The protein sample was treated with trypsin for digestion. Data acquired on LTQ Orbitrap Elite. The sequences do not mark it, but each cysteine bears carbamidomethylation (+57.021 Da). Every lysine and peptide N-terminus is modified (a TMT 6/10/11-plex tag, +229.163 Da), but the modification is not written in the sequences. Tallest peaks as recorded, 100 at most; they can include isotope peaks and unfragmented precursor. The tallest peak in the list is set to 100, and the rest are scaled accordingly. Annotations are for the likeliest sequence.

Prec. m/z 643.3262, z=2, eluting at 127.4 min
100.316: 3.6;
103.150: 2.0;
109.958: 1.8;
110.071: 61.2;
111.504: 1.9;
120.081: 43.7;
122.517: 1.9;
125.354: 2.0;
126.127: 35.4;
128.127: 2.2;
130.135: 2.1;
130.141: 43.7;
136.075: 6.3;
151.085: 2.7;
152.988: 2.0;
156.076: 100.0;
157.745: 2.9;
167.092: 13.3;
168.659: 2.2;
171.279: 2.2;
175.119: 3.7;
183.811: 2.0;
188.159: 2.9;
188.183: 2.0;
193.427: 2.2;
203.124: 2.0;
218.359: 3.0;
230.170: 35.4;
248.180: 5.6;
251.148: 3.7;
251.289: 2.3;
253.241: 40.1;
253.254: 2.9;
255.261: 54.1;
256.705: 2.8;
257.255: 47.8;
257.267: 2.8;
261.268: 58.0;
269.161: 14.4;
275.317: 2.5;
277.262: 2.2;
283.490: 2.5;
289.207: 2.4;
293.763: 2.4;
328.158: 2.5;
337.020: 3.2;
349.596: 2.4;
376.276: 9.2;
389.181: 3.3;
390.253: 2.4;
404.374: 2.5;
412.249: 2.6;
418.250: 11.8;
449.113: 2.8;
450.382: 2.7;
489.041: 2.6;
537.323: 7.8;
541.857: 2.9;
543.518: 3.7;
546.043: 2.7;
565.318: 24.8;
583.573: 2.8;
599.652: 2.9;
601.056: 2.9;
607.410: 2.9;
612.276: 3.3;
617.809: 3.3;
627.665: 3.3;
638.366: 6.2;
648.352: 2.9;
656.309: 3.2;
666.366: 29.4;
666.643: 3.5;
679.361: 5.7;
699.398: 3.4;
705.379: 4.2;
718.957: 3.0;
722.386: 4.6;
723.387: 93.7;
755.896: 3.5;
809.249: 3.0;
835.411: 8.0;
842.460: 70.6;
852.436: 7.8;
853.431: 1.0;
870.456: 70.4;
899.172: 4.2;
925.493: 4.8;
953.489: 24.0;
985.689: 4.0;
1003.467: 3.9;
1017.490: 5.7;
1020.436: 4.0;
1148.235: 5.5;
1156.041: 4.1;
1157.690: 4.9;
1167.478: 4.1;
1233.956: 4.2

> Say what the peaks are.
156.076 y1, 269.161 y2, 418.250 b2, 565.318 b3, 666.366 b4, 723.387 b5, 870.456 b6, 1017.490 b7, 251.148 y2-H2O, 648.352 b4-H2O, 705.379 b5-H2O, 852.436 b6-H2O, 953.489 b7-CH4SO, 289.207 a1, 390.253 a2, 537.323 a3, 638.366 a4, 842.460 a6, 110.071 immonium H, 120.081 immonium F, 230.170 cleaved tag, 126.127 tag reporter, 128.127 tag reporter, 130.135 tag reporter, 130.141 tag reporter

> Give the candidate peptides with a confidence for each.
STFTGFM[Oxidation]LH (99%)

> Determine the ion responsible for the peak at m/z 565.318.
The signal at m/z 565.318 is annotated b3: the first 3 residues (STF), charge 1+.

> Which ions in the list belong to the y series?
y1 and y2.

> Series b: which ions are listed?
b2, b3, b4, b5, b6 and b7.